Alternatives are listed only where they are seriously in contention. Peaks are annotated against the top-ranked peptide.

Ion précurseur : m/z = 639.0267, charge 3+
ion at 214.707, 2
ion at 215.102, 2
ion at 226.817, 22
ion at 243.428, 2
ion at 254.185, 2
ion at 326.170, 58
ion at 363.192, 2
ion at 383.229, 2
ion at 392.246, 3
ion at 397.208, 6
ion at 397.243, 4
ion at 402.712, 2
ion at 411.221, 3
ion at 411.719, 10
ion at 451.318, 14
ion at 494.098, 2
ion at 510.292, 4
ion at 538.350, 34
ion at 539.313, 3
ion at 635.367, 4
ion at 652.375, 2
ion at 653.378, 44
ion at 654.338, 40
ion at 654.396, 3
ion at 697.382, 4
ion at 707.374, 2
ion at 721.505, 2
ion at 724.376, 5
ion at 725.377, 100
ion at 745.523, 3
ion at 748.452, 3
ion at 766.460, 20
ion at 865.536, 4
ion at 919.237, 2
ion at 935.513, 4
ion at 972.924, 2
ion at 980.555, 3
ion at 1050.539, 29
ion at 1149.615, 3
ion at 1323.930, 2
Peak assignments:
ion	m/z
b4	725.38
internal-PLD	326.17
y3	653.38
b3	654.34
y2	538.35
b7	1050.54
y4	766.46
y1	451.32
internal-DAPL	397.21
y3-H2O	635.37
y5	865.54
a4	697.38
b6	935.51
b8	1149.62
b2	539.31
y6	980.56
b1	392.25
y4-H2O	748.45
internal-DV	215.10
Possible sequences:
* [+304.2071]-SFDAPLDVLDSK[+304.2071] - confident
Modifications: a TMTpro tag on the N-terminus and a TMTpro tag on K12; Calculated mass: 1914.0595 Da; Error: -0.7 ppm; Matched intensity: 82%; Cleavages seen: 10 of 11; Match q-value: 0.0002; Measured neutral mass: 1914.058 Da; Stretches of unproven order: P5-L6

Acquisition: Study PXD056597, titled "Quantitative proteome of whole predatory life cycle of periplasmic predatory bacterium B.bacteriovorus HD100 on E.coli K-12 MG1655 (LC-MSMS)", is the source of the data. Species sampled: Bdellovibrio bacteriovorus HD100. Recorded for this sample: strain: HD100 and K-12 MG1655; material: cell pellet; genotype: wild type; medium: Ca/HEPES buffer. Peptides were generated by digestion with trypsin. The data come from Orbitrap Fusion Lumos.